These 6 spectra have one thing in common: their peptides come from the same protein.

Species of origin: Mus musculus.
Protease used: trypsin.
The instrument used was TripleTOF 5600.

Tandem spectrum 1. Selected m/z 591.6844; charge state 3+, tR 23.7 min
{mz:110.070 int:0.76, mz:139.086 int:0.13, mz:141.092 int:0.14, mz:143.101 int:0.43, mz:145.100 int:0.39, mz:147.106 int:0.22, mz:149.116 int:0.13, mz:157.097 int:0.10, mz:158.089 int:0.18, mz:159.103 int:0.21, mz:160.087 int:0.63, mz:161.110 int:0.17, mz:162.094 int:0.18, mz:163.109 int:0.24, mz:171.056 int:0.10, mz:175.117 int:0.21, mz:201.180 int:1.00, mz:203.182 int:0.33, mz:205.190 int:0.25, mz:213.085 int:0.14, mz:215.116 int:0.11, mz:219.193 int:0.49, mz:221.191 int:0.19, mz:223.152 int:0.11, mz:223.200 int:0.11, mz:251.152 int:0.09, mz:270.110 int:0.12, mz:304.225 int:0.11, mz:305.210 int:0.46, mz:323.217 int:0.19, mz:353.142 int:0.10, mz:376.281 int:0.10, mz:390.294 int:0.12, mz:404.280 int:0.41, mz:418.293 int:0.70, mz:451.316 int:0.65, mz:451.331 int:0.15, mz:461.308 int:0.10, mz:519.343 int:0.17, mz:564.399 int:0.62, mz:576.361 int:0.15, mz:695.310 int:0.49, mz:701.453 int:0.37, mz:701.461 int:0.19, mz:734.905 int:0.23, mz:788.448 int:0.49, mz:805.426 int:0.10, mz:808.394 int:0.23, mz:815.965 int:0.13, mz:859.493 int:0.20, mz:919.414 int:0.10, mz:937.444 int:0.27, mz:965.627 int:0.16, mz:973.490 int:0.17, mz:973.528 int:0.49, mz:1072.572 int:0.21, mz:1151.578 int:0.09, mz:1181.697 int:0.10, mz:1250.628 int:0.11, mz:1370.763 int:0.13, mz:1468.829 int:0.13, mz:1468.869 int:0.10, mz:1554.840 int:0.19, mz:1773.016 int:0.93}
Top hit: (itraq8)-ITGPDANVHLK(itraq8)
Confidence: 0.99
Not ruled out: none
Fragment matches:
{mz:110.070 int:0.76 imm(H), mz:139.086 int:0.13 ?, mz:141.092 int:0.14 ?, mz:143.101 int:0.43 ?, mz:145.100 int:0.39 ?, mz:147.106 int:0.22 ?, mz:149.116 int:0.13 ?, mz:157.097 int:0.10 ?, mz:158.089 int:0.18 ?, mz:159.103 int:0.21 ?, mz:160.087 int:0.63 ?, mz:161.110 int:0.17 ?, mz:162.094 int:0.18 ?, mz:163.109 int:0.24 ?, mz:171.056 int:0.10 ?, mz:175.117 int:0.21 ?, mz:201.180 int:1.00 ?, mz:203.182 int:0.33 ?, mz:205.190 int:0.25 ?, mz:213.085 int:0.14 ?, mz:215.116 int:0.11 ?, mz:219.193 int:0.49 ?, mz:221.191 int:0.19 ?, mz:223.152 int:0.11 ?, mz:223.200 int:0.11 ?, mz:251.152 int:0.09 ?, mz:270.110 int:0.12 internal-GPD, mz:304.225 int:0.11 ?, mz:305.210 int:0.46 cleaved tag, mz:323.217 int:0.19 ?, mz:353.142 int:0.10 ?, mz:376.281 int:0.10 ?, mz:390.294 int:0.12 a1, mz:404.280 int:0.41 ?, mz:418.293 int:0.70 b1, mz:451.316 int:0.65 y1, mz:451.331 int:0.15 ?, mz:461.308 int:0.10 ?, mz:519.343 int:0.17 b2, mz:564.399 int:0.62 y2, mz:576.361 int:0.15 b3, mz:695.310 int:0.49 ?, mz:701.453 int:0.37 ?, mz:701.461 int:0.19 y3, mz:734.905 int:0.23 ?, mz:788.448 int:0.49 b5, mz:805.426 int:0.10 ?, mz:808.394 int:0.23 ?, mz:815.965 int:0.13 ?, mz:859.493 int:0.20 b6, mz:919.414 int:0.10 ?, mz:937.444 int:0.27 ?, mz:965.627 int:0.16 ?, mz:973.490 int:0.17 ?, mz:973.528 int:0.49 b7, mz:1072.572 int:0.21 ?, mz:1151.578 int:0.09 ?, mz:1181.697 int:0.10 ?, mz:1250.628 int:0.11 ?, mz:1370.763 int:0.13 ?, mz:1468.829 int:0.13 ?, mz:1468.869 int:0.10 ?, mz:1554.840 int:0.19 ?, mz:1773.016 int:0.93 ?}

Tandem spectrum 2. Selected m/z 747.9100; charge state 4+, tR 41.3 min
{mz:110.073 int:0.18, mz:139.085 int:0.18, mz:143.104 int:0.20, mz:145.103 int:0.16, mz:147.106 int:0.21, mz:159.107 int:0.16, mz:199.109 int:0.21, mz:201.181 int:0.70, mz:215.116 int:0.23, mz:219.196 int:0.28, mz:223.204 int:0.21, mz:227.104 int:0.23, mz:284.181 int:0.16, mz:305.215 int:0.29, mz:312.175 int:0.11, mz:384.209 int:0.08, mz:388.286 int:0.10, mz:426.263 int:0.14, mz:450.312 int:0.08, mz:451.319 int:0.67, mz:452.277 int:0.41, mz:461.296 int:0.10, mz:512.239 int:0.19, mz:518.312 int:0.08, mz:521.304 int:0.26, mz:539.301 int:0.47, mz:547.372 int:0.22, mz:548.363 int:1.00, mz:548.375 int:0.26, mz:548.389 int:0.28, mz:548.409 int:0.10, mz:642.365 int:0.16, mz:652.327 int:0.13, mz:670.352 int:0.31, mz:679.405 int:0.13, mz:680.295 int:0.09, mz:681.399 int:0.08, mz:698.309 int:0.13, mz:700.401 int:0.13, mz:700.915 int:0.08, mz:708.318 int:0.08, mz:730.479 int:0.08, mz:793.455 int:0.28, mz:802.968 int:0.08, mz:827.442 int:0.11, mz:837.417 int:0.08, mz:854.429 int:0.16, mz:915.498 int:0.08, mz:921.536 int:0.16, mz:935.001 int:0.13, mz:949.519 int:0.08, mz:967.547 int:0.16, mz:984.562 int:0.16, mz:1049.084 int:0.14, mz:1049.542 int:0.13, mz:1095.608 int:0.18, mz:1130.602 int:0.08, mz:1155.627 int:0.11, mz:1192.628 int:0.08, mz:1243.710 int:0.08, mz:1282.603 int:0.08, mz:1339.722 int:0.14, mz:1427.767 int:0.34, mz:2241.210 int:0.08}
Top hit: (itraq8)-FSMPSLK(itraq8)GEGPELDVNMPK(itraq8)
Confidence: 0.99
Not ruled out: none
Fragment matches:
{mz:110.073 int:0.18 ?, mz:139.085 int:0.18 ?, mz:143.104 int:0.20 ?, mz:145.103 int:0.16 ?, mz:147.106 int:0.21 ?, mz:159.107 int:0.16 ?, mz:199.109 int:0.21 ?, mz:201.181 int:0.70 ?, mz:215.116 int:0.23 ?, mz:219.196 int:0.28 ?, mz:223.204 int:0.21 ?, mz:227.104 int:0.23 ?, mz:284.181 int:0.16 ?, mz:305.215 int:0.29 ?, mz:312.175 int:0.11 ?, mz:384.209 int:0.08 ?, mz:388.286 int:0.10 ?, mz:426.263 int:0.14 ?, mz:450.312 int:0.08 ?, mz:451.319 int:0.67 y1, mz:452.277 int:0.41 b1, mz:461.296 int:0.10 ?, mz:512.239 int:0.19 ?, mz:518.312 int:0.08 ?, mz:521.304 int:0.26 b2-H2O, mz:539.301 int:0.47 ?, mz:547.372 int:0.22 ?, mz:548.363 int:1.00 ?, mz:548.375 int:0.26 y2, mz:548.389 int:0.28 ?, mz:548.409 int:0.10 ?, mz:642.365 int:0.16 a3, mz:652.327 int:0.13 ?, mz:670.352 int:0.31 b3, mz:679.405 int:0.13 y3, mz:680.295 int:0.09 ?, mz:681.399 int:0.08 ?, mz:698.309 int:0.13 ?, mz:700.401 int:0.13 b7^2, mz:700.915 int:0.08 ?, mz:708.318 int:0.08 ?, mz:730.479 int:0.08 internal-PSLK(itraq8), mz:793.455 int:0.28 y4, mz:802.968 int:0.08 ?, mz:827.442 int:0.11 ?, mz:837.417 int:0.08 ?, mz:854.429 int:0.16 b5, mz:915.498 int:0.08 ?, mz:921.536 int:0.16 ?, mz:935.001 int:0.13 b12^2, mz:949.519 int:0.08 b6-H2O, mz:967.547 int:0.16 ?, mz:984.562 int:0.16 ?, mz:1049.084 int:0.14 ?, mz:1049.542 int:0.13 ?, mz:1095.608 int:0.18 ?, mz:1130.602 int:0.08 ?, mz:1155.627 int:0.11 b16^2, mz:1192.628 int:0.08 ?, mz:1243.710 int:0.08 ?, mz:1282.603 int:0.08 ?, mz:1339.722 int:0.14 ?, mz:1427.767 int:0.34 ?, mz:2241.210 int:0.08 ?}

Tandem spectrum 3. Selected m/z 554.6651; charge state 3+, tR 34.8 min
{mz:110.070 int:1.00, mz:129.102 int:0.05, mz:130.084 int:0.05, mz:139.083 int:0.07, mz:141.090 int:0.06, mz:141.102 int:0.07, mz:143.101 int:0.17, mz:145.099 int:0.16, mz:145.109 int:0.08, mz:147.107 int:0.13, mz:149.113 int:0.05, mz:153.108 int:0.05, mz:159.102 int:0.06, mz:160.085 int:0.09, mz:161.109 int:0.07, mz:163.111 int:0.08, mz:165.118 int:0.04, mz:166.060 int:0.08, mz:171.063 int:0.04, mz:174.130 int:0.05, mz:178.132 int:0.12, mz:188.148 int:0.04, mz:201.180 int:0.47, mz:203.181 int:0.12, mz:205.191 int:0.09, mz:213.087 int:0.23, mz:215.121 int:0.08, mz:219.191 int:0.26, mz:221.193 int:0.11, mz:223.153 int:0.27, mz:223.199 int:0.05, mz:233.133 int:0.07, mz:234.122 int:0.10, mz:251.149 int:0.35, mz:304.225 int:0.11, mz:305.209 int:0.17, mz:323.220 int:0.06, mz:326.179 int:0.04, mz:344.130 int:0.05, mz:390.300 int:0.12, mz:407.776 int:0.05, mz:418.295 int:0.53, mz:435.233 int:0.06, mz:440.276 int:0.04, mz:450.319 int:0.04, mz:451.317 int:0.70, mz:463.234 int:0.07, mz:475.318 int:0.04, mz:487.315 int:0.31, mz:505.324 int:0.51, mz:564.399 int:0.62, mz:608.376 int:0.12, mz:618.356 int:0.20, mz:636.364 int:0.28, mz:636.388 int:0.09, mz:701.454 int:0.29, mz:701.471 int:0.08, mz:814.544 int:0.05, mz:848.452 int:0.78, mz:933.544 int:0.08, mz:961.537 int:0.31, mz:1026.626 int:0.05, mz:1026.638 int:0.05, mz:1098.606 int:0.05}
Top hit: (itraq8)-ISMPDLHLK(itraq8)
Confidence: 0.99
Not ruled out: none
Fragment matches:
{mz:110.070 int:1.00 imm(H), mz:129.102 int:0.05 ?, mz:130.084 int:0.05 ?, mz:139.083 int:0.07 ?, mz:141.090 int:0.06 ?, mz:141.102 int:0.07 ?, mz:143.101 int:0.17 ?, mz:145.099 int:0.16 ?, mz:145.109 int:0.08 ?, mz:147.107 int:0.13 ?, mz:149.113 int:0.05 ?, mz:153.108 int:0.05 ?, mz:159.102 int:0.06 ?, mz:160.085 int:0.09 ?, mz:161.109 int:0.07 ?, mz:163.111 int:0.08 ?, mz:165.118 int:0.04 ?, mz:166.060 int:0.08 ?, mz:171.063 int:0.04 ?, mz:174.130 int:0.05 ?, mz:178.132 int:0.12 ?, mz:188.148 int:0.04 ?, mz:201.180 int:0.47 ?, mz:203.181 int:0.12 ?, mz:205.191 int:0.09 ?, mz:213.087 int:0.23 internal-PD, mz:215.121 int:0.08 ?, mz:219.191 int:0.26 ?, mz:221.193 int:0.11 ?, mz:223.153 int:0.27 internal-LH-CO, mz:223.199 int:0.05 ?, mz:233.133 int:0.07 ?, mz:234.122 int:0.10 ?, mz:251.149 int:0.35 internal-LH, mz:304.225 int:0.11 ?, mz:305.209 int:0.17 ?, mz:323.220 int:0.06 ?, mz:326.179 int:0.04 ?, mz:344.130 int:0.05 internal-MPD, mz:390.300 int:0.12 a1, mz:407.776 int:0.05 y4^2, mz:418.295 int:0.53 b1, mz:435.233 int:0.06 ?, mz:440.276 int:0.04 ?, mz:450.319 int:0.04 ?, mz:451.317 int:0.70 y1, mz:463.234 int:0.07 ?, mz:475.318 int:0.04 ?, mz:487.315 int:0.31 b2-H2O, mz:505.324 int:0.51 b2, mz:564.399 int:0.62 y2, mz:608.376 int:0.12 a3, mz:618.356 int:0.20 b3-H2O, mz:636.364 int:0.28 b3, mz:636.388 int:0.09 ?, mz:701.454 int:0.29 y3, mz:701.471 int:0.08 ?, mz:814.544 int:0.05 y4, mz:848.452 int:0.78 b5, mz:933.544 int:0.08 ?, mz:961.537 int:0.31 b6, mz:1026.626 int:0.05 y6, mz:1026.638 int:0.05 ?, mz:1098.606 int:0.05 b7}

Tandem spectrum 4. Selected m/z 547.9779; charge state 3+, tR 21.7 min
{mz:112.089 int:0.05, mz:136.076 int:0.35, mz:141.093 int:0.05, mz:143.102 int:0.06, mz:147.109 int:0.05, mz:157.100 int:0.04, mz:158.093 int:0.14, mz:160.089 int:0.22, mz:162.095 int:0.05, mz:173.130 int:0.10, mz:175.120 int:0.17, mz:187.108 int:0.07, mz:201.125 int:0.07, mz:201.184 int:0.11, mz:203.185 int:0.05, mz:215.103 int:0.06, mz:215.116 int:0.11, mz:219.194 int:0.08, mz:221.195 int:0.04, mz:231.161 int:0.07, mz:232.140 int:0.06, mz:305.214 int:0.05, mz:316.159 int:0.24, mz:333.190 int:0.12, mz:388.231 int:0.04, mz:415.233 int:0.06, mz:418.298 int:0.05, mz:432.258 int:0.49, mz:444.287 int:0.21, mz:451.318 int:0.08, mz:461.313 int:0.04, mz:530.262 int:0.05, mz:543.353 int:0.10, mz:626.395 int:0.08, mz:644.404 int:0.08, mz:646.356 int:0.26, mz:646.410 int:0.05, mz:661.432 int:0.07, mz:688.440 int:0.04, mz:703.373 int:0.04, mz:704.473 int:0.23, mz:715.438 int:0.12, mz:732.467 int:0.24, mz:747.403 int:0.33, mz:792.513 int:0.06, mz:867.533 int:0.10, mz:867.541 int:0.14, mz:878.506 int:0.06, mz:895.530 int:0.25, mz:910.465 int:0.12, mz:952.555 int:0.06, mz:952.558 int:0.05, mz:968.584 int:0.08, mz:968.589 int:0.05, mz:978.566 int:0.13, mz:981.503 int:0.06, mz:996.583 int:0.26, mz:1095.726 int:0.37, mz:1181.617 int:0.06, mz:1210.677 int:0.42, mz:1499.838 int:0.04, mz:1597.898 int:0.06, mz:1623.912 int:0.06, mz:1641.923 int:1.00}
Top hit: (itraq8)-RVTAYTVDVTGR
Confidence: 0.99
Not ruled out: none
Fragment matches:
{mz:112.089 int:0.05 imm(R-NH3), mz:136.076 int:0.35 imm(Y), mz:141.093 int:0.05 ?, mz:143.102 int:0.06 ?, mz:147.109 int:0.05 ?, mz:157.100 int:0.04 ?, mz:158.093 int:0.14 y1-NH3, mz:160.089 int:0.22 ?, mz:162.095 int:0.05 ?, mz:173.130 int:0.10 internal-VT-CO, mz:175.120 int:0.17 y1, mz:187.108 int:0.07 internal-VD-CO, mz:201.125 int:0.07 internal-VT, mz:201.184 int:0.11 ?, mz:203.185 int:0.05 ?, mz:215.103 int:0.06 internal-VD, mz:215.116 int:0.11 y2-NH3, mz:219.194 int:0.08 ?, mz:221.195 int:0.04 ?, mz:231.161 int:0.07 b1^2, mz:232.140 int:0.06 y2, mz:305.214 int:0.05 cleaved tag, mz:316.159 int:0.24 y3-NH3, mz:333.190 int:0.12 y3, mz:388.231 int:0.04 ?, mz:415.233 int:0.06 y4-NH3, mz:418.298 int:0.05 ?, mz:432.258 int:0.49 y4, mz:444.287 int:0.21 ?, mz:451.318 int:0.08 ?, mz:461.313 int:0.04 b1, mz:530.262 int:0.05 y5-NH3, mz:543.353 int:0.10 b2-NH3, mz:626.395 int:0.08 ?, mz:644.404 int:0.08 b3-NH3, mz:646.356 int:0.26 y6, mz:646.410 int:0.05 ?, mz:661.432 int:0.07 b3, mz:688.440 int:0.04 ?, mz:703.373 int:0.04 ?, mz:704.473 int:0.23 a4, mz:715.438 int:0.12 b4-NH3, mz:732.467 int:0.24 b4, mz:747.403 int:0.33 y7, mz:792.513 int:0.06 ?, mz:867.533 int:0.10 ?, mz:867.541 int:0.14 a5, mz:878.506 int:0.06 b5-NH3, mz:895.530 int:0.25 b5, mz:910.465 int:0.12 y8, mz:952.555 int:0.06 ?, mz:952.558 int:0.05 ?, mz:968.584 int:0.08 a6, mz:968.589 int:0.05 ?, mz:978.566 int:0.13 b6-H2O, mz:981.503 int:0.06 y9, mz:996.583 int:0.26 b6, mz:1095.726 int:0.37 ?, mz:1181.617 int:0.06 y11, mz:1210.677 int:0.42 b8, mz:1499.838 int:0.04 ?, mz:1597.898 int:0.06 ?, mz:1623.912 int:0.06 ?, mz:1641.923 int:1.00 precursor}

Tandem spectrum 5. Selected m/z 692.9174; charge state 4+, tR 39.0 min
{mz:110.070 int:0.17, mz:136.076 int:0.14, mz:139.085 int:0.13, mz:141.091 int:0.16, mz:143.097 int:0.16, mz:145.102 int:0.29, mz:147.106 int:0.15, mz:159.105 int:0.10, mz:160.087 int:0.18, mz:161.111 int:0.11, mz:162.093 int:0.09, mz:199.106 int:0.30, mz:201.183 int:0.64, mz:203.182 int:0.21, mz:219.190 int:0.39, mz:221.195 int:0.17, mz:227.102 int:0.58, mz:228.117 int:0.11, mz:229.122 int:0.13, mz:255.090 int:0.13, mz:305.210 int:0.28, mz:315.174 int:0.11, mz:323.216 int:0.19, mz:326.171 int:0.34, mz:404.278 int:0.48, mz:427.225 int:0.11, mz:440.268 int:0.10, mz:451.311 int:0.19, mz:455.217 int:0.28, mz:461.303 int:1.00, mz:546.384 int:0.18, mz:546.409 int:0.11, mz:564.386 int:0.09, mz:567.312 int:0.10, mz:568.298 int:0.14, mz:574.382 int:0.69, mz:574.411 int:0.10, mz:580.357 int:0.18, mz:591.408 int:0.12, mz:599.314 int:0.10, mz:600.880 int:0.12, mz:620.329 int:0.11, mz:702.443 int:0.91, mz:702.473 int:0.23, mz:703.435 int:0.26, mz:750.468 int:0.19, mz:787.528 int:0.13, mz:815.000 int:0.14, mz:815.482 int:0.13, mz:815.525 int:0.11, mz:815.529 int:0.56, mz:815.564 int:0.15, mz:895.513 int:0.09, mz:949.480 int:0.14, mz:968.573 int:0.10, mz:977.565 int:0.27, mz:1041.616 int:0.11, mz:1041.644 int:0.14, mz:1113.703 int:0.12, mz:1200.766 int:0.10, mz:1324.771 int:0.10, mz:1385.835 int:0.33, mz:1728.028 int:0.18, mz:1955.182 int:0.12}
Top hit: (itraq8)-VGIQLPEVELSVSTK(itraq8)K(itraq8)E
Confidence: 0.99
Not ruled out: none
Fragment matches:
{mz:110.070 int:0.17 ?, mz:136.076 int:0.14 ?, mz:139.085 int:0.13 ?, mz:141.091 int:0.16 ?, mz:143.097 int:0.16 ?, mz:145.102 int:0.29 ?, mz:147.106 int:0.15 ?, mz:159.105 int:0.10 ?, mz:160.087 int:0.18 ?, mz:161.111 int:0.11 ?, mz:162.093 int:0.09 ?, mz:199.106 int:0.30 ?, mz:201.183 int:0.64 ?, mz:203.182 int:0.21 ?, mz:219.190 int:0.39 ?, mz:221.195 int:0.17 ?, mz:227.102 int:0.58 ?, mz:228.117 int:0.11 ?, mz:229.122 int:0.13 ?, mz:255.090 int:0.13 ?, mz:305.210 int:0.28 cleaved tag, mz:315.174 int:0.11 ?, mz:323.216 int:0.19 ?, mz:326.171 int:0.34 internal-PEV, mz:404.278 int:0.48 b1, mz:427.225 int:0.11 ?, mz:440.268 int:0.10 ?, mz:451.311 int:0.19 ?, mz:455.217 int:0.28 ?, mz:461.303 int:1.00 b2, mz:546.384 int:0.18 a3, mz:546.409 int:0.11 ?, mz:564.386 int:0.09 ?, mz:567.312 int:0.10 ?, mz:568.298 int:0.14 internal-PEVEL, mz:574.382 int:0.69 b3, mz:574.411 int:0.10 ?, mz:580.357 int:0.18 y2, mz:591.408 int:0.12 ?, mz:599.314 int:0.10 ?, mz:600.880 int:0.12 y5^2, mz:620.329 int:0.11 ?, mz:702.443 int:0.91 b4, mz:702.473 int:0.23 ?, mz:703.435 int:0.26 ?, mz:750.468 int:0.19 y8^2, mz:787.528 int:0.13 a5, mz:815.000 int:0.14 y9^2, mz:815.482 int:0.13 ?, mz:815.525 int:0.11 ?, mz:815.529 int:0.56 b5, mz:815.564 int:0.15 ?, mz:895.513 int:0.09 ?, mz:949.480 int:0.14 ?, mz:968.573 int:0.10 y12-H2O^2, mz:977.565 int:0.27 y12^2, mz:1041.616 int:0.11 b7, mz:1041.644 int:0.14 ?, mz:1113.703 int:0.12 y4, mz:1200.766 int:0.10 ?, mz:1324.771 int:0.10 ?, mz:1385.835 int:0.33 ?, mz:1728.028 int:0.18 y10, mz:1955.182 int:0.12 ?}

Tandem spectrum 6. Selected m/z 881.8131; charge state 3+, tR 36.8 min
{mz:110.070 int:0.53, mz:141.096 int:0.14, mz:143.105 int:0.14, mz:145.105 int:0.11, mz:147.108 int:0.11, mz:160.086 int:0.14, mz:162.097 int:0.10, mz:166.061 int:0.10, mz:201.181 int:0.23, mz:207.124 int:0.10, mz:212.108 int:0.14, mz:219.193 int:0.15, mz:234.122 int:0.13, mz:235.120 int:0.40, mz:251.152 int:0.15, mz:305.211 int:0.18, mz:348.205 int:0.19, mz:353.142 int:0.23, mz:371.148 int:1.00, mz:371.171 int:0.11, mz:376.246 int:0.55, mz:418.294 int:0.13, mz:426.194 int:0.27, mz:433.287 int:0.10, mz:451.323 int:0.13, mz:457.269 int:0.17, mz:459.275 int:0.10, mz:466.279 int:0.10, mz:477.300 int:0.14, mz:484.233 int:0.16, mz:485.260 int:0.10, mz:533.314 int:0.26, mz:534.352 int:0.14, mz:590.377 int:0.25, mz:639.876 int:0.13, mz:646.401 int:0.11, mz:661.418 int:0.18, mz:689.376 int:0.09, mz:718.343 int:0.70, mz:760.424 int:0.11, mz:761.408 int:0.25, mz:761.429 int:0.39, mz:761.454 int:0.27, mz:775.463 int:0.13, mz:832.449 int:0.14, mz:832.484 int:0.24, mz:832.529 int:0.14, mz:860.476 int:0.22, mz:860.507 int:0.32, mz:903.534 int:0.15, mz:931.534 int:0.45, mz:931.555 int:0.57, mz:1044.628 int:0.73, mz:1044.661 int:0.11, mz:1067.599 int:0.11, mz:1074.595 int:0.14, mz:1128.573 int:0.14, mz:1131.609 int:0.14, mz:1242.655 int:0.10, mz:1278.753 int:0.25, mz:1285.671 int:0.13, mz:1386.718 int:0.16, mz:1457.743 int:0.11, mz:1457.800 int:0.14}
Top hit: (itraq8)-LDIDVPNVDVQGPELHM(ox)K(itraq8)
Confidence: 0.98
Not ruled out: none
Fragment matches:
{mz:110.070 int:0.53 imm(H), mz:141.096 int:0.14 ?, mz:143.105 int:0.14 ?, mz:145.105 int:0.11 ?, mz:147.108 int:0.11 ?, mz:160.086 int:0.14 ?, mz:162.097 int:0.10 ?, mz:166.061 int:0.10 ?, mz:201.181 int:0.23 ?, mz:207.124 int:0.10 ?, mz:212.108 int:0.14 ?, mz:219.193 int:0.15 ?, mz:234.122 int:0.13 ?, mz:235.120 int:0.40 ?, mz:251.152 int:0.15 ?, mz:305.211 int:0.18 cleaved tag, mz:348.205 int:0.19 ?, mz:353.142 int:0.23 ?, mz:371.148 int:1.00 ?, mz:371.171 int:0.11 ?, mz:376.246 int:0.55 ?, mz:418.294 int:0.13 b1, mz:426.194 int:0.27 ?, mz:433.287 int:0.10 ?, mz:451.323 int:0.13 y1, mz:457.269 int:0.17 ?, mz:459.275 int:0.10 ?, mz:466.279 int:0.10 ?, mz:477.300 int:0.14 ?, mz:484.233 int:0.16 ?, mz:485.260 int:0.10 ?, mz:533.314 int:0.26 b2, mz:534.352 int:0.14 y2-CH4SO, mz:590.377 int:0.25 ?, mz:639.876 int:0.13 ?, mz:646.401 int:0.11 b3, mz:661.418 int:0.18 ?, mz:689.376 int:0.09 ?, mz:718.343 int:0.70 ?, mz:760.424 int:0.11 ?, mz:761.408 int:0.25 ?, mz:761.429 int:0.39 b4, mz:761.454 int:0.27 ?, mz:775.463 int:0.13 ?, mz:832.449 int:0.14 ?, mz:832.484 int:0.24 ?, mz:832.529 int:0.14 ?, mz:860.476 int:0.22 precursor-CH4SO^3, mz:860.507 int:0.32 b5, mz:903.534 int:0.15 ?, mz:931.534 int:0.45 ?, mz:931.555 int:0.57 ?, mz:1044.628 int:0.73 ?, mz:1044.661 int:0.11 ?, mz:1067.599 int:0.11 ?, mz:1074.595 int:0.14 y6, mz:1128.573 int:0.14 ?, mz:1131.609 int:0.14 y7, mz:1242.655 int:0.10 y8-NH3, mz:1278.753 int:0.25 ?, mz:1285.671 int:0.13 b9, mz:1386.718 int:0.16 ?, mz:1457.743 int:0.11 ?, mz:1457.800 int:0.14 ?}

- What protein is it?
  AHNAK nucleoprotein (Ahnak, E9Q616).